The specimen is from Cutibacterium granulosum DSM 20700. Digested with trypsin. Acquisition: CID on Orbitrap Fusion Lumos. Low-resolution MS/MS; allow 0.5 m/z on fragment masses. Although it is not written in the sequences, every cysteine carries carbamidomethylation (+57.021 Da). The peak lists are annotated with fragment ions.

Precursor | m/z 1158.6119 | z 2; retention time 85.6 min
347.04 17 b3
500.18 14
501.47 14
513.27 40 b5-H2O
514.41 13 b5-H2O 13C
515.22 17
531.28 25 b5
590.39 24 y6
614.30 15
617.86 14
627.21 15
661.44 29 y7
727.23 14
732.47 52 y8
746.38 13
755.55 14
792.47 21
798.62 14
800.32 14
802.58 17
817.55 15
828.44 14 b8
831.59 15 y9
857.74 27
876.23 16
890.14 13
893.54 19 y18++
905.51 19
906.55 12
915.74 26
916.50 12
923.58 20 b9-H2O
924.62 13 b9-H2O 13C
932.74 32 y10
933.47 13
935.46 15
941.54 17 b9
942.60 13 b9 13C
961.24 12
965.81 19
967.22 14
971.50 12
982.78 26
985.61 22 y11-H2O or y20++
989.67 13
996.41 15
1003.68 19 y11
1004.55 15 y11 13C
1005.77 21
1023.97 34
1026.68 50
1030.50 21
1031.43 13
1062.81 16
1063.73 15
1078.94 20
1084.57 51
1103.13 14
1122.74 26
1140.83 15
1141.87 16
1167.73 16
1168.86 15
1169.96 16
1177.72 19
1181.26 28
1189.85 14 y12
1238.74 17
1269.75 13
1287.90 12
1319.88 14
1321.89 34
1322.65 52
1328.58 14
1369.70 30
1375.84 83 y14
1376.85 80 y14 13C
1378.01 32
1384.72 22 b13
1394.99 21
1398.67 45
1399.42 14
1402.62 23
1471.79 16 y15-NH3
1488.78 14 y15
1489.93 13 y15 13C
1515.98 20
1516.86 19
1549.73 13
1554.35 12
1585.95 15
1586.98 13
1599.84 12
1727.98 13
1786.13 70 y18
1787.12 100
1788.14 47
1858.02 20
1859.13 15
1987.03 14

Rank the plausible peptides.
SVCIAPVTIGEWATVAAGSVVTK (highly likely)